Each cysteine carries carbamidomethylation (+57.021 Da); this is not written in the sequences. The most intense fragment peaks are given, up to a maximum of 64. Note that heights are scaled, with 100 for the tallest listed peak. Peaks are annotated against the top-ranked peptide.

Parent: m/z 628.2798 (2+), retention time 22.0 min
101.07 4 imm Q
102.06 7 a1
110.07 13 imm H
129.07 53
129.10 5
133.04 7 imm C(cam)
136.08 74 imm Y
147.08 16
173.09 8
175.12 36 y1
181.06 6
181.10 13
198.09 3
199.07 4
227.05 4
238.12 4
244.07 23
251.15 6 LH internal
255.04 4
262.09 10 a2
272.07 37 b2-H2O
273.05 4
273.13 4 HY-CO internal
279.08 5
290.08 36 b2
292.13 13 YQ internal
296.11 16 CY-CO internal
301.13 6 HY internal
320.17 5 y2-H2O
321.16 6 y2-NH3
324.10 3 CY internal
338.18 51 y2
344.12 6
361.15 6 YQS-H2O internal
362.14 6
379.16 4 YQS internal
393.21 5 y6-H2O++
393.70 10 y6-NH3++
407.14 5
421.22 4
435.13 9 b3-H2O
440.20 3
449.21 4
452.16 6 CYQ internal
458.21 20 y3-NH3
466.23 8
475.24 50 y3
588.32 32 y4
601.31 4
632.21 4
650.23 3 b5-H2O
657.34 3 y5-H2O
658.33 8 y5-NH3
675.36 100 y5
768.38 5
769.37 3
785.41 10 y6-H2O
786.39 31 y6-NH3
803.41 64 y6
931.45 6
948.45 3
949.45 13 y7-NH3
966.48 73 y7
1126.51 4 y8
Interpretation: ECYQSLHYR (confidence 0.99)
Theoretical neutral mass: 1254.5452 Da | Matched intensity: 79% | Backbone bonds with an ion: 8 of 8

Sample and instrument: The sample: run type: standard. Fragmentation method: HCD. The peptides are synthetic standards.